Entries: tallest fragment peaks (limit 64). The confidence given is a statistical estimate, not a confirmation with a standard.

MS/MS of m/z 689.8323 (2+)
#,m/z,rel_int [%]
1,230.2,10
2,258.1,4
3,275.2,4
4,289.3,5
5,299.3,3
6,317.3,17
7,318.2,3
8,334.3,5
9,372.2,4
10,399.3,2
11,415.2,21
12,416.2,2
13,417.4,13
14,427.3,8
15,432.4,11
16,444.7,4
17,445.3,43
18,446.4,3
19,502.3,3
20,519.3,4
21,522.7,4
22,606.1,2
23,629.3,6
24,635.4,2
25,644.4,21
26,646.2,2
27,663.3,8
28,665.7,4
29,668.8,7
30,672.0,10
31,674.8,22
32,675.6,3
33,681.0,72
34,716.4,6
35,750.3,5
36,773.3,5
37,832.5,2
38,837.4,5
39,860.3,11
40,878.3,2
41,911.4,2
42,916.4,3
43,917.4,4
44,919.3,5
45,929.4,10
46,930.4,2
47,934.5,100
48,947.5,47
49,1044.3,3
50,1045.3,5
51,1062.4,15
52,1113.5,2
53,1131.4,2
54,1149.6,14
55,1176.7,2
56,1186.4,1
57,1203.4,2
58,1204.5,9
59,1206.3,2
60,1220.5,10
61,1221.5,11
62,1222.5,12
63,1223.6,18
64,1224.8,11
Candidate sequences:
  (tmt)-SQPSSGSSPC(cam)R	very strong, 99%
Modifications: a TMT 6/10/11-plex tag on the N-terminus and carbamidomethylation on C10
Chemical formula: C51[13C]4H92N17[15N]O21S
Calculated mass: 1377.6510 Da
Mass error: -0.7 ppm
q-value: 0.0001
From protein: Actin filament-associated protein 1 (Afap1, Q80YS6)
Residues: 705-715
Taxon: Mus musculus
Measured neutral mass: 1377.650 Da
Assignments: a1 = 289.3, b1 = 317.3, y3-NH3 = 415.2, y3-NH3 M+1 = 416.2, a2 = 417.4, b2-H2O = 427.3, y3 = 432.4, b2 = 445.3, b2 M+1 = 446.4, y4-NH3 = 502.3, y4 = 519.3, b4 = 629.3, y6 = 663.3, prec-H2O++ = 681.0, b5 = 716.4, y7 = 750.3, b6 = 773.3, y8 = 837.4, b7 = 860.3, y9-H2O = 916.4, y9-NH3 = 917.4, b8-H2O = 929.4, y9 = 934.5, b8 = 947.5, y10 = 1062.4, b10 = 1204.5

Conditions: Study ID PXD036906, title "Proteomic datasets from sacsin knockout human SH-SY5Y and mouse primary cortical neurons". Sample source (organism): Mus musculus. Proteolysis: trypsin. Fragmentation type: CID. Fragments were measured at unit resolution, so match them within 0.5 m/z.